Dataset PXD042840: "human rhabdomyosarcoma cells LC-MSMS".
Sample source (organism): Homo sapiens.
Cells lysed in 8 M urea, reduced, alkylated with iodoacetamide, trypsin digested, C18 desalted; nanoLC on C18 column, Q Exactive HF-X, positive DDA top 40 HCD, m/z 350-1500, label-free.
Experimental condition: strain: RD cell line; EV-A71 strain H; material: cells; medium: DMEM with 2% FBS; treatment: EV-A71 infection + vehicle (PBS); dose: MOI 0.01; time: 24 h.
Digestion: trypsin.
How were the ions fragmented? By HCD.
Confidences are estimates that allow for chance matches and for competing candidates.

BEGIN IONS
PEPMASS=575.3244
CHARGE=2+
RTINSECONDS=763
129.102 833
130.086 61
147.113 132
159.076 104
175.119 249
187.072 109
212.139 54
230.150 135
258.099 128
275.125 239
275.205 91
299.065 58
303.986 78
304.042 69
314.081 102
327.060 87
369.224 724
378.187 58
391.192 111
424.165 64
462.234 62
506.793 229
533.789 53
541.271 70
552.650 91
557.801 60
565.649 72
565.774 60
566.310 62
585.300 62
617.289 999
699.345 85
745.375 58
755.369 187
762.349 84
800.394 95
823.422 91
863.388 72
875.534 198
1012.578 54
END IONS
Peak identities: y1-H2O 129.102, y1-NH3 130.086, y1 147.113, b2 275.125, y2 275.205, y9(2+) 506.793, b7 762.349, y9 1012.578
Sequence: HHASISELKK
Confidence: 0.99
Mods: none; Formula: C50H84N16O15; Precursor error: +3.5 ppm; Matched intensity: 28%; Cleavages seen: 5 of 9; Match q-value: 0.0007; Protein: Protein 4.1 (EPB41, P11171); Location: 681-690; Taxon: Homo sapiens; Neutral mass: 1148.634 Da